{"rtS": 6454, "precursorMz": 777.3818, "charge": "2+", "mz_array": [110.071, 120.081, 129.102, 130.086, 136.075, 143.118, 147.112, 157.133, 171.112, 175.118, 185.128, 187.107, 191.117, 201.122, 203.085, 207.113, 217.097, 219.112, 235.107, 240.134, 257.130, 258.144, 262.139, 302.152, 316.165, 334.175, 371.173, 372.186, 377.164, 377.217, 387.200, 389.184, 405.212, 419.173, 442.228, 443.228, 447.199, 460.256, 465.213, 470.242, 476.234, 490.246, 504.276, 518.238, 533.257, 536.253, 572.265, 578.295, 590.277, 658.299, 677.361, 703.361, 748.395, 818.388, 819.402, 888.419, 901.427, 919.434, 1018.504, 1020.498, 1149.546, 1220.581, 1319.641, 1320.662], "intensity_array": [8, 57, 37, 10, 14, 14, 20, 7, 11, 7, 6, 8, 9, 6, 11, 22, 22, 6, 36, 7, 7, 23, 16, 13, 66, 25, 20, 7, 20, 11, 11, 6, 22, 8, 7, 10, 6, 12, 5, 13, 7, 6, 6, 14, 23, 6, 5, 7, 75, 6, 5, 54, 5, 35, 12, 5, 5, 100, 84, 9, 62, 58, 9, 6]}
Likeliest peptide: FSVAMVTDIGGVDDK - 99%
Calculated monoisotopic mass: 1552.7443 Da; Matched intensity: 82%; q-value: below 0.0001; Protein: Lipoprotein (BATR1942_13620, A0ABN3ZDF2); Taxon: Bacillus atrophaeus; Order taken from the database: F1-S2
Identified fragments: y(1) at 147.11, y(2) at 262.14, y(3) at 377.16, y(4) at 476.23, y(5) at 533.26, y(6) at 590.28, y(7) at 703.36, y(8) at 818.39, y(9) at 919.43, y(10) at 1018.50, y(11) at 1149.55, y(12) at 1220.58, y(13) at 1319.64, b(2) at 235.11, b(3) at 334.18, b(4) at 405.21, b(5) at 536.25, y(1)-H2O at 129.10, y(1)-NH3 at 130.09, y(6)-H2O at 572.27, y(9)-H2O at 901.43, b(2)-H2O at 217.10, b(3)-H2O at 316.17, b(4)-H2O at 387.20, b(5)-H2O at 518.24, a(2) at 207.11, a(4) at 377.22, int(VA-CO) at 143.12, int(VA) at 171.11, int(SV) at 187.11, int(VT) at 201.12, int(AM) at 203.09, int(SVA-H2O) at 240.13, int(SVA) at 258.14, int(VAM) at 302.15, int(SVAM) at 389.18, immonium F at 120.08

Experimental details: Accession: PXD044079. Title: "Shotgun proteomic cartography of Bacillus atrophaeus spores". Taxon: Bacillus atrophaeus ATCC 9372. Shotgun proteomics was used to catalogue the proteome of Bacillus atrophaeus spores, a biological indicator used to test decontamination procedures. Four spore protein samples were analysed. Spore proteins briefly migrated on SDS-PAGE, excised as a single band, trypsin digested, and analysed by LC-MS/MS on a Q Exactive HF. Proteins were cut into peptides with trypsin. Source instrument: Q Exactive HF.